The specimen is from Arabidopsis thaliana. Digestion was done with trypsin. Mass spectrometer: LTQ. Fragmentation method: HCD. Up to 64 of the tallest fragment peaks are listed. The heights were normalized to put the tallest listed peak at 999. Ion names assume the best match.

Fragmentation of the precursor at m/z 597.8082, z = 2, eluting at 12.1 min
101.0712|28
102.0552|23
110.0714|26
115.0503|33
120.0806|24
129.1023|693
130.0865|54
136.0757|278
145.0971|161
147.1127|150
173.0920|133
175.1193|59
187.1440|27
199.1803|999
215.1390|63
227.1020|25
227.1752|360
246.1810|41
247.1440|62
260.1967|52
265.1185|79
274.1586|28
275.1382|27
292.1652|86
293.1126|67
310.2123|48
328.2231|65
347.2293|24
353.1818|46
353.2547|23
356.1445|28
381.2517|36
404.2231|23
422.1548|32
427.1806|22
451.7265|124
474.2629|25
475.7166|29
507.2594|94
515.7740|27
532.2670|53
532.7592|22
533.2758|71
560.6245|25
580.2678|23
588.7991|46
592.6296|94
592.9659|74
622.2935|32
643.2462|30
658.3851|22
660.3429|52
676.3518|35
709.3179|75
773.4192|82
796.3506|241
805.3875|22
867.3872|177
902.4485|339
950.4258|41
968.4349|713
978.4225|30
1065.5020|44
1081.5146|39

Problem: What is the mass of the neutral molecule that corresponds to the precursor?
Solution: Mass (neutral) 1193.602 Da, computed as (m/z − 1.00728) × 2.

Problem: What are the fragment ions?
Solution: 147.1127 (y1 +K) | 246.1810 (y2 +V) | 347.2293 (y3 +T) | 507.2594 (y4 +C(+57.02)) | 709.3179 (y6 +SD) | 796.3506 (y7 +S) | 867.3872 (y8 +A) | 968.4349 (y9 +T) | 1081.5146 (y10 +I) | 227.1752 (b2 +II) | 328.2231 (b3 +T) | 129.1023 (y1-18) | 130.0865 (y1-17) | 950.4258 (y9-18) | 475.7166 (y9-18^2) | 310.2123 (b3-18) | 381.2517 (b4-18) | 199.1803 (a2) | 588.7991 (precursor-18^2) | 145.0971 (internal TA-28) | 173.0920 (internal TA) | 187.1440 (internal IT-28) | 215.1390 (internal IT)

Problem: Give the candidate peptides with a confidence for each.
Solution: IITASSDC(+57.02)TVK
Assignment confidence: firm

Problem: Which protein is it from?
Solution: Suppressor of mec-8 and unc-52 protein homolog 1 (SMU1, Q8W117), residues 362 to 372 (not unique: other genes encoding it, 2).

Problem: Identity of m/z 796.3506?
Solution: m/z 796.3506 is assigned as y7, that is, the last 7 residues (SSDCTVK), charge 1+.

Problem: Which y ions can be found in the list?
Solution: y1, y2, y3, y4, y6, y7, y8, y9 and y10.